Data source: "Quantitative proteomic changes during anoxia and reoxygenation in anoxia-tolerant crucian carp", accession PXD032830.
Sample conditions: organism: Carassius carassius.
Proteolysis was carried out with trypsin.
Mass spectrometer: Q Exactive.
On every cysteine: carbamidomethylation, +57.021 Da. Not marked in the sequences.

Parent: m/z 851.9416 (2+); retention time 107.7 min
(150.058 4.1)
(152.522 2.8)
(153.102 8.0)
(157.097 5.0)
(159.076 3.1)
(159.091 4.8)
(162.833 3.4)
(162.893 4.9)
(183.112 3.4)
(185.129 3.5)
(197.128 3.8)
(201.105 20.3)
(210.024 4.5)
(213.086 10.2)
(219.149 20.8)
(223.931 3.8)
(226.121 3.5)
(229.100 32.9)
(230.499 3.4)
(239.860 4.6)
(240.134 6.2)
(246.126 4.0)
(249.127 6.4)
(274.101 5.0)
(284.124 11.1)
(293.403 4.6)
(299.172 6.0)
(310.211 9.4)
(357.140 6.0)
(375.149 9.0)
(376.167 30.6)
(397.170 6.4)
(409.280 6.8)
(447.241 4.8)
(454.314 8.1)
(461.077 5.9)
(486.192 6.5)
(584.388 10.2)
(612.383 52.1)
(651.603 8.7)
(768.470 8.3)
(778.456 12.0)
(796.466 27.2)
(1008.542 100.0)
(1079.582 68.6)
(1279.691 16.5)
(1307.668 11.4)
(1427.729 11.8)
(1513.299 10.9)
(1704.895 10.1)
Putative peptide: RVVVSAPSPDAPMFVM
Estimated probability: 0.90
Modified residues: none
Elemental formula: C76H123N19O21S2
Monoisotopic mass: 1701.8582 Da
Precursor error: +6.1 ppm
Matched intensity: 67%
Cleavages seen: 8 of 15
Neutral mass: 1701.869 Da
Termini: one end was not made by the enzyme
Stretches of unproven order: R1-V4, S5-A6, P7-S8, P9-D10, P12-M13
Fragment assignments:
mz,ion
150.058,y1
159.076,internal SA
201.105,internal PM-CO
213.086,internal PD
229.100,internal PM
249.127,y2
284.124,internal PDA
376.167,internal PMF
397.170,internal PSPD
454.314,b4
584.388,a6
612.383,b6
768.470,a8
778.456,b8-H2O
796.466,b8
1008.542,b10
1079.582,b11
1307.668,b13